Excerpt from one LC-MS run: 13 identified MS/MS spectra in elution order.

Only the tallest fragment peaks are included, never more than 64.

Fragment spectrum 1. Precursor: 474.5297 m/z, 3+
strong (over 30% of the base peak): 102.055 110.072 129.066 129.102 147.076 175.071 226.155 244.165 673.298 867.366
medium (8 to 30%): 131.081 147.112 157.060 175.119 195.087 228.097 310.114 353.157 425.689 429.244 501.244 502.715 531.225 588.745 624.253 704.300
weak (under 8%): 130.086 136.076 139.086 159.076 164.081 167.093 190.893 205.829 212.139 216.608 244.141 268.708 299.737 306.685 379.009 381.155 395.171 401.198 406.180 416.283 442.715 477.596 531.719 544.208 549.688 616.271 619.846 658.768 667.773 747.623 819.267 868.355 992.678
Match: SSADGHYC[+57.0215]DANPK (0.99)
Fragment matches: 110.07 [Imm-H]; 129.10 [y1-H2O+]; 130.09 [y1-NH3+]; 131.08 [internal SA-CO]; 136.08 [Imm-Y]; 147.08 [a2+]; 147.11 [y1+]; 157.06 [b2-H2O+]; 159.08 [internal SA]; 167.09 [internal GH-CO]; 175.07 [b2+]; 195.09 [internal GH]; 226.16 [y2-H2O+]; 228.10 [b3-H2O+]; 244.17 [y2+]; 310.11 [internal DGH]; 429.24 [y4+]; 502.72 [y8++]; 531.23 [y9++]; 588.75 [y10++]; 624.25 [y11++]; 658.77 [y12-H2O++]; 667.77 [y12++]; 704.30 [y6+]; 867.37 [y7+]

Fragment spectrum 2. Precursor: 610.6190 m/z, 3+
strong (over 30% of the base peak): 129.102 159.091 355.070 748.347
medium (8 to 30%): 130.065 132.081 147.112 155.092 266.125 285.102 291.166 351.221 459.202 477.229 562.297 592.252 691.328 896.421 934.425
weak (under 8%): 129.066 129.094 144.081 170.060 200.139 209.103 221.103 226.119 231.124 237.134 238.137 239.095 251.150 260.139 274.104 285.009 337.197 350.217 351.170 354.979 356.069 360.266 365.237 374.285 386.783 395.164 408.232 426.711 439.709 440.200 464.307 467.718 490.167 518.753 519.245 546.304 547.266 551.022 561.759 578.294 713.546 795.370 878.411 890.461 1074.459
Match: AKHAADSNTWGVDGESGK (0.99)
Fragment matches: 129.10 [y1-H2O+]; 147.11 [y1+]; 159.09 [Imm-W]; 200.14 [b2+]; 209.10 [internal HA]; 274.10 [internal ADS]; 291.17 [y3+]; 337.20 [b3+]; 395.16 [internal HAAD]; 408.23 [b4+]; 439.71 [b9-H2O++]; 440.20 [b9-NH3++]; 459.20 [y9-NH3++]; 467.72 [y9++]; 477.23 [y5+]; 592.25 [y6+]; 691.33 [y7+]; 748.35 [y8+]; 795.37 [b8+]; 878.41 [b9-H2O+]; 896.42 [b9+]; 934.43 [y9+]

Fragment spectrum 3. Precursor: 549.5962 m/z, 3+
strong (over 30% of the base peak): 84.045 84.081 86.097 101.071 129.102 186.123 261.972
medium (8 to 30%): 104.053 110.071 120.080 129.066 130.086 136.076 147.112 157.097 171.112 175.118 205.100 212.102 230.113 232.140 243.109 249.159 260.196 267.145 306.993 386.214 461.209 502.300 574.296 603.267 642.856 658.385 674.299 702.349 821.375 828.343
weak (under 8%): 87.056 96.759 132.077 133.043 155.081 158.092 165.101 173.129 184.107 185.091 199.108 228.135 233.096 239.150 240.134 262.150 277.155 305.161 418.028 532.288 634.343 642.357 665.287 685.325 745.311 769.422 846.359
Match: SERGDEATVQLNDGR (0.90)
Fragment matches: 84.05 [Imm-E-H2O]; 86.10 [Imm-L/I]; 87.06 [Imm-N]; 101.07 [Imm-Q]; 158.09 [y1-NH3+]; 175.12 [y1+]; 232.14 [y2+]; 461.21 [y4+]; 574.30 [y5+]; 685.33 [y6-NH3+]; 702.35 [y6+]; 745.31 [b7+]; 828.34 [b8-H2O+]; 846.36 [b8+]

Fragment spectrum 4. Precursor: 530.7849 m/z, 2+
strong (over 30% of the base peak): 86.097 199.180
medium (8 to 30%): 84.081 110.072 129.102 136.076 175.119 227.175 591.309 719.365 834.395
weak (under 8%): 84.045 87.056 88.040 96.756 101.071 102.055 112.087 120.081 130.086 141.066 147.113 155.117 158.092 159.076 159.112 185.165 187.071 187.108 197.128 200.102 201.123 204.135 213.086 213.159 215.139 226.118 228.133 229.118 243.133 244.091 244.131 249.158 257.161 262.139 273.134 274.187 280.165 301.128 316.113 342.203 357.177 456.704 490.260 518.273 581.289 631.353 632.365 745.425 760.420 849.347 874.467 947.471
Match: LLDQTVESR (0.99)
Fragment matches: 84.05 [Imm-E-H2O]; 86.10 [Imm-L/I]; 88.04 [Imm-D]; 101.07 [Imm-Q]; 102.06 [Imm-E]; 112.09 [Imm-R-NH3]; 158.09 [y1-NH3+]; 175.12 [y1+]; 199.18 [a2+]; 201.12 [internal TV]; 227.18 [b2+]; 229.12 [internal LD]; 244.09 [internal DQ]; 342.20 [b3+]; 357.18 [internal LDQ]; 490.26 [y4+]; 591.31 [y5+]; 719.37 [y6+]; 834.40 [y7+]; 947.47 [y8+]

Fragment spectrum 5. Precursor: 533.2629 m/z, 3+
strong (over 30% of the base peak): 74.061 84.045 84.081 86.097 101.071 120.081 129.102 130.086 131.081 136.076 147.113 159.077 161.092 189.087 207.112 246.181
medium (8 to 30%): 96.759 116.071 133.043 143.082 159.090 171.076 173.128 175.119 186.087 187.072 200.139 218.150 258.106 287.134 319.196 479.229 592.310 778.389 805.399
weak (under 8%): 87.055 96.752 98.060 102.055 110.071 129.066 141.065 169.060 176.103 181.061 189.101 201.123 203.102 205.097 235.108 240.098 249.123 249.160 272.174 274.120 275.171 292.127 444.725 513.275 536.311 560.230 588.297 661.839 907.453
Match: TSSFGEALSDNKDVK (0.90)
Fragment matches: 74.06 [y1++]; 84.05 [Imm-E-H2O]; 84.08 [Imm-K-NH3]; 86.10 [Imm-L/I]; 87.06 [Imm-N]; 102.06 [Imm-E]; 120.08 [Imm-F]; 129.10 [y1-H2O+]; 130.09 [y1-NH3+]; 147.11 [y1+]; 159.08 [internal GE-CO]; 161.09 [a2+]; 169.06 [internal GE-H2O]; 171.08 [b2-H2O+]; 173.13 [internal LS-CO]; 187.07 [internal GE]; 189.09 [b2+]; 201.12 [internal LS]; 205.10 [internal FG]; 207.11 [internal SF-CO]; 235.11 [internal SF]; 246.18 [y2+]; 258.11 [b3-H2O+]; 274.12 [internal SFG-H2O]; 292.13 [internal SFG]; 588.30 [y11++]; 661.84 [y12++]; 805.40 [y7+]

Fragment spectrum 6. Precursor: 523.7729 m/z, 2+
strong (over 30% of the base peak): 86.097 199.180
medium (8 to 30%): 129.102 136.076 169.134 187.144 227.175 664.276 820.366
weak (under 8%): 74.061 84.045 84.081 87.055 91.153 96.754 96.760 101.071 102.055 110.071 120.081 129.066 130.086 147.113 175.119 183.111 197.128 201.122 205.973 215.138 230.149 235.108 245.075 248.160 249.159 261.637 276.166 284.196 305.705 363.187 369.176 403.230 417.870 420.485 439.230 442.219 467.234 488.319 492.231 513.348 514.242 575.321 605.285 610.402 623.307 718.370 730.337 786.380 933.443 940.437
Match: ILGVGDEDTK (0.99)
Fragment matches: 74.06 [Imm-T]; 84.05 [Imm-E-H2O]; 84.08 [Imm-K-NH3]; 86.10 [Imm-L/I]; 102.06 [Imm-E]; 129.10 [y1-H2O+]; 130.09 [y1-NH3+]; 147.11 [y1+]; 199.18 [a2+]; 227.18 [b2+]; 230.15 [y2-H2O+]; 245.08 [internal DE]; 248.16 [y2+]; 284.20 [b3+]; 363.19 [y3+]; 467.23 [y9++]; 492.23 [y4+]; 664.28 [y6+]; 820.37 [y8+]; 933.44 [y9+]

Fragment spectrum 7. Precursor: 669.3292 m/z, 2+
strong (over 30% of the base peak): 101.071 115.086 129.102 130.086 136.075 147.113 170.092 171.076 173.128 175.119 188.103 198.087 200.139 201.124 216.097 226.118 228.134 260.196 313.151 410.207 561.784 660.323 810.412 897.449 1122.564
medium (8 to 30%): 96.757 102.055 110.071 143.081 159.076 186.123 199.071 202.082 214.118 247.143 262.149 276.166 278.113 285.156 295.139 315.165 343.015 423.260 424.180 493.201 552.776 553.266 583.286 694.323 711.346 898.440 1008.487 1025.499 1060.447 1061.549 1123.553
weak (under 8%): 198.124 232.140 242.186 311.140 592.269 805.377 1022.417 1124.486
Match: QSPQSVQC[+57.0215]YLK (0.99)
Fragment matches: 101.07 [a1+]; 129.10 [y1-H2O+]; 130.09 [y1-NH3+]; 136.08 [Imm-Y]; 147.11 [y1+]; 188.10 [a2+]; 198.09 [b2-H2O+]; 198.12 [internal PQ-CO]; 199.07 [b2-NH3+]; 200.14 [internal VQ-CO]; 216.10 [b2+]; 226.12 [internal PQ]; 228.13 [internal VQ]; 242.19 [y2-H2O+]; 260.20 [y2+]; 285.16 [a3+]; 295.14 [b3-H2O+]; 313.15 [b3+]; 315.17 [internal QSV]; 423.26 [y3+]; 424.18 [b4-NH3+]; 552.78 [y9-H2O++]; 553.27 [y9-NH3++]; 561.78 [y9++]; 583.29 [y4+]; 660.32 [parent-H2O++]; 694.32 [y5-NH3+]; 711.35 [y5+]; 810.41 [y6+]; 897.45 [y7+]; 1008.49 [y8-NH3+]; 1025.50 [y8+]; 1060.45 [b9-H2O+]; 1122.56 [y9+]

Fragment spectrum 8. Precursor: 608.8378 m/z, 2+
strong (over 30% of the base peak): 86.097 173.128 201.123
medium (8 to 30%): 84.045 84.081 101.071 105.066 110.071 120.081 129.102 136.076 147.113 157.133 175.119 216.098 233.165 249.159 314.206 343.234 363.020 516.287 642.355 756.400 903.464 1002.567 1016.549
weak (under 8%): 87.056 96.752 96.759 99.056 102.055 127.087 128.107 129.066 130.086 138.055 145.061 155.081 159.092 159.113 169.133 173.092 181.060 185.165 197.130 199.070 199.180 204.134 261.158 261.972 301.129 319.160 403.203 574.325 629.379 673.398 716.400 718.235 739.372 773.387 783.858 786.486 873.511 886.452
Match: SIIFNGNQPVK (0.99)
Fragment matches: 84.05 [Imm-Q-NH3]; 84.08 [Imm-K-NH3]; 86.10 [Imm-L/I]; 87.06 [Imm-N]; 101.07 [Imm-Q]; 120.08 [Imm-F]; 129.10 [y1-H2O+]; 130.09 [y1-NH3+]; 147.11 [y1+]; 169.13 [internal PV-CO]; 173.13 [a2+]; 197.13 [internal PV]; 201.12 [b2+]; 233.17 [internal IF-CO]; 261.16 [internal IF]; 314.21 [b3+]; 343.23 [y3+]; 642.36 [y6+]; 739.37 [y7-NH3+]; 756.40 [y7+]; 903.46 [y8+]; 1016.55 [y9+]

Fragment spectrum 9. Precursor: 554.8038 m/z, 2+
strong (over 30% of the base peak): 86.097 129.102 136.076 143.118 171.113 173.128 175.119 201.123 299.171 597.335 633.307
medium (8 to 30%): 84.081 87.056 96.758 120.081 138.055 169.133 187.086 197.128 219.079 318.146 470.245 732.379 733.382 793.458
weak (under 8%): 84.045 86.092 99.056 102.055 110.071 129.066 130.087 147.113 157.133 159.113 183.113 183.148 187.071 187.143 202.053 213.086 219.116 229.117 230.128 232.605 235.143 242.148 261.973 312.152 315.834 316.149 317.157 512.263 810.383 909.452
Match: SLDPVPPIDR (0.90)
Fragment matches: 86.10 [Imm-L/I]; 173.13 [a2+]; 175.12 [y1+]; 183.11 [b2-H2O+]; 201.12 [b2+]; 299.17 [y5++]; 316.15 [b3+]; 597.34 [y5+]; 793.46 [y7+]
Probably co-isolated: AVAM[+15.9949]VLNNVVYGTHR [z=3] - 171.11 [b2+]; 242.15 [b3+]; 470.25 [y4+]; 633.31 [y5+]; 732.38 [y6+]

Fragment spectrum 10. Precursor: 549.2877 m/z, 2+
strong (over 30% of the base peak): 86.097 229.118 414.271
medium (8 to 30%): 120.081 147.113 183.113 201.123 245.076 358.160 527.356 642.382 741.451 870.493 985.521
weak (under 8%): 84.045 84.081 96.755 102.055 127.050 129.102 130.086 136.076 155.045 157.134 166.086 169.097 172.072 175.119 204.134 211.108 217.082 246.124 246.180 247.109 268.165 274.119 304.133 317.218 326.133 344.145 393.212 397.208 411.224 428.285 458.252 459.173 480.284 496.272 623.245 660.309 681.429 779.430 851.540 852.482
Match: GNFGEIYLGK (0.99)
Fragment matches: 84.05 [Imm-E-H2O]; 84.08 [Imm-K-NH3]; 86.10 [Imm-L/I]; 102.06 [Imm-E]; 120.08 [Imm-F]; 129.10 [y1-H2O+]; 130.09 [y1-NH3+]; 136.08 [Imm-Y]; 147.11 [y1+]; 155.05 [b2-NH3+]; 172.07 [b2+]; 204.13 [y2+]; 317.22 [y3+]; 480.28 [y4+]; 779.43 [y7+]
Probably co-isolated: IDEVDLPAVK [z=2] - 229.12 [b2+]; 246.18 [y2+]; 358.16 [b3+]; 414.27 [y4+]; 527.36 [y5+]; 642.38 [y6+]; 741.45 [y7+]; 870.49 [y8+]; 985.52 [y9+]

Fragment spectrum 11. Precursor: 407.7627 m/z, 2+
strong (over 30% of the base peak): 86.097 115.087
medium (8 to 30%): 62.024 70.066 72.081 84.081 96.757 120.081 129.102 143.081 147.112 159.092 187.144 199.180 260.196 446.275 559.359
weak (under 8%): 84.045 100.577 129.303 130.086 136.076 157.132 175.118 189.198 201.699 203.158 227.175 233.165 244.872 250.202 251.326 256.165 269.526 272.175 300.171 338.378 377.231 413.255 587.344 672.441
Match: AALLWLK (0.99)
Fragment matches: 84.08 [Imm-K-NH3]; 86.10 [Imm-L/I]; 115.09 [a2+]; 129.10 [y1-H2O+]; 130.09 [y1-NH3+]; 143.08 [b2+]; 147.11 [y1+]; 159.09 [Imm-W]; 199.18 [internal LL-CO]; 227.18 [internal LL]; 256.17 [b3+]; 260.20 [y2+]; 272.18 [internal LW-CO]; 300.17 [internal LW]; 413.26 [internal LLW]; 446.28 [y3+]; 559.36 [y4+]; 672.44 [y5+]

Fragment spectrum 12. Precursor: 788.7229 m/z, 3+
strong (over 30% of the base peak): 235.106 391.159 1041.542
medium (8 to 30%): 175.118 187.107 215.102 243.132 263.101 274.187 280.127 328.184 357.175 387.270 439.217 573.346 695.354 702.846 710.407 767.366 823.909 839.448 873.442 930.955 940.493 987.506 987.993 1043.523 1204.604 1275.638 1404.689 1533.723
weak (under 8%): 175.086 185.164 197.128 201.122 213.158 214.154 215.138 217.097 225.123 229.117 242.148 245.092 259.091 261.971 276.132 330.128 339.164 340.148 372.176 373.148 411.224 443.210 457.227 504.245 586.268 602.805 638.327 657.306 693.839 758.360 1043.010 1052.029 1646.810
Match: DFQLDVLEEAYTTEHWLVR (0.99)
Fragment matches: 175.12 [y1+]; 185.16 [internal VL-CO]; 187.11 [internal DV-CO]; 201.12 [internal LD-CO]; 213.16 [internal VL]; 214.15 [internal QL-CO]; 215.10 [internal DV]; 215.14 [internal LE-CO]; 225.12 [internal LE-H2O]; 229.12 [internal LD]; 235.11 [a2+]; 242.15 [internal QL]; 243.13 [internal LE]; 245.09 [b2-H2O+]; 259.09 [internal EE]; 263.10 [b2+]; 274.19 [y2+]; 276.13 [internal FQ]; 328.18 [internal LDV]; 330.13 [internal EEA]; 357.18 [internal QLD]; 372.18 [internal LEE]; 373.15 [b3-H2O+]; 387.27 [y3+]; 391.16 [b3+]; 411.22 [y6-H2O++]; 443.21 [internal LEEA]; 457.23 [internal DVLE]; 504.25 [b4+]; 573.35 [y4+]; 602.81 [y9++]; 638.33 [y10++]; 693.84 [y11-H2O++]; 702.85 [y11++]; 710.41 [y5+]; 758.36 [y12-H2O++]; 767.37 [y12++]; 823.91 [y13++]; 839.45 [y6+]; 873.44 [y14++]; 930.96 [y15++]; 940.49 [y7+]; 987.51 [y16++]; 1041.54 [y8+]; 1043.01 [y17-NH3++]; 1204.60 [y9+]; 1275.64 [y10+]; 1404.69 [y11+]; 1533.72 [y12+]; 1646.81 [y13+]

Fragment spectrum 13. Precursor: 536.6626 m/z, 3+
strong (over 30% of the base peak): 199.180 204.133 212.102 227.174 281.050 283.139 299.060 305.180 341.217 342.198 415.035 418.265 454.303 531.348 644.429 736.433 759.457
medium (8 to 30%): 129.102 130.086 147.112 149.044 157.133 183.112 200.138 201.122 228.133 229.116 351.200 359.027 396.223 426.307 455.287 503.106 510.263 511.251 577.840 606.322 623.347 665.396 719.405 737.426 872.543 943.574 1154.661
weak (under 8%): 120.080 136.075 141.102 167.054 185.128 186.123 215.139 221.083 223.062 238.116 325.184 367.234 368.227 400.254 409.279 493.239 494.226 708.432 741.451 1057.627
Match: LINLPNALDLLLTGK (0.99)
Fragment matches: 129.10 [y1-H2O+]; 130.09 [y1-NH3+]; 147.11 [y1+]; 157.13 [internal AL-CO]; 185.13 [internal AL]; 186.12 [y2-H2O+]; 199.18 [a2+]; 200.14 [internal IN-CO]; 201.12 [y4-NH3++]; 204.13 [y2+]; 212.10 [internal PN]; 215.14 [internal LT]; 227.17 [b2+]; 228.13 [internal IN]; 229.12 [internal LD]; 283.14 [internal PNA]; 305.18 [y3+]; 325.18 [internal NLP]; 341.22 [b3+]; 342.20 [internal LDL]; 396.22 [internal LPNA]; 400.25 [y4-H2O+]; 418.27 [y4+]; 426.31 [a4+]; 454.30 [b4+]; 455.29 [internal LDLL]; 511.25 [internal PNALD]; 531.35 [y5+]; 577.84 [y11++]; 644.43 [y6+]; 665.40 [b6+]; 708.43 [a7+]; 719.41 [b7-NH3+]; 736.43 [b7+]; 741.45 [y7-H2O+]; 759.46 [y7+]; 872.54 [y8+]; 943.57 [y9+]; 1057.63 [y10+]

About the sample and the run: Taxon: Trichoplax sp. H2. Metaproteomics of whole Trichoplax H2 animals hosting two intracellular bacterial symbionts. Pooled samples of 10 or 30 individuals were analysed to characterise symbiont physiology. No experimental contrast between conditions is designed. Experimental condition: material: whole animals. Peptides were produced with trypsin as the protease. These are HCD spectra acquired on Q Exactive.